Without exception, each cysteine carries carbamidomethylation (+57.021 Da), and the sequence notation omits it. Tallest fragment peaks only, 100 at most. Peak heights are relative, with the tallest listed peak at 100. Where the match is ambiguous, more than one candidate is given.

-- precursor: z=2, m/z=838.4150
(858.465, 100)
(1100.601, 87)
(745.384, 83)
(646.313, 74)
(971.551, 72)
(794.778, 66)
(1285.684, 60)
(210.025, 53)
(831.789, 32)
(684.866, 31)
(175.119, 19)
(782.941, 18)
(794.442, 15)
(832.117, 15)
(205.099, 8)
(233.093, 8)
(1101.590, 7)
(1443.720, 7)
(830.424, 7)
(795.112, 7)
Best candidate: MTGTGQELLVNEEVR 90%
PTMs: none
Chemical formula: C69H118N20O26S
Calculated mass: 1674.8247 Da
Precursor error: -5.5 ppm
Intensity explained: 71%
Bonds covered: 8 of 14
Protein: High-affinity branched-chain amino acid transport ATP-binding protein (livF-II, Q88DG2)
Position in protein: 217-231
Taxon: Pseudomonas putida
Observed mass: 1674.815 Da
Assignments: 175.119 (y1+), 205.099 (a2+), 233.093 (b2+), 646.313 (y5+), 684.866 (y12-H2O++), 745.384 (y6+), 858.465 (y7+), 971.551 (y8+), 1100.601 (y9+), 1285.684 (y11+), 1443.720 (y13+)

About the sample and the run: Taxonomy: Pseudomonas putida KT2440. Recorded for this sample: strain: PaW85 (KT2440 isogenic); material: whole cells; genotype: rluA deletion; medium: M9 glucose + casamino acids; time: mid-log phase. Proteolysis was carried out with trypsin. Source instrument: LTQ Orbitrap XL.